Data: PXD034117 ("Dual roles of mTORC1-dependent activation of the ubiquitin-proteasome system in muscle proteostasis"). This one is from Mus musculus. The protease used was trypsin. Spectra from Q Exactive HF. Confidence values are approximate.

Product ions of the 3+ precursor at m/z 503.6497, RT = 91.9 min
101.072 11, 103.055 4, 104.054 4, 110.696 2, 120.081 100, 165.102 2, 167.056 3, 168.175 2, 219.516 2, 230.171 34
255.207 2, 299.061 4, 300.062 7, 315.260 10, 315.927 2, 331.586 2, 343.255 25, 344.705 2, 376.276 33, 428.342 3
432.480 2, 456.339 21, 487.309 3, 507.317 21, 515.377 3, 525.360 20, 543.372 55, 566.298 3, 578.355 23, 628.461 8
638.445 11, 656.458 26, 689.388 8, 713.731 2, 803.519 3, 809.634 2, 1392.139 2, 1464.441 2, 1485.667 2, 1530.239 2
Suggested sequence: [+229.1629]-LISLFQAMK[+229.1629]
Confidence in the match: 99%
Close rivals: none found
Theoretical neutral mass: 1507.9202 Da
Precursor mass error: +4.7 ppm
Matched intensity: 89%
Bond coverage: 8 of 8
Measured neutral mass: 1507.927 Da
Stretches of unproven order: none
Assigned peaks: Imm-Q = 101.07; Imm-M = 104.05; Imm-F = 120.08; tag ion = 230.17; a(1) = 315.26; b(1) = 343.26; y(1) = 376.28; a(2) = 428.34; b(2) = 456.34; y(2) = 507.32; a(3) = 515.38; b(3)-H2O = 525.36; b(3) = 543.37; y(3) = 578.36; a(4) = 628.46; b(4)-H2O = 638.45; b(4) = 656.46; y(4)-NH3 = 689.39; b(5) = 803.52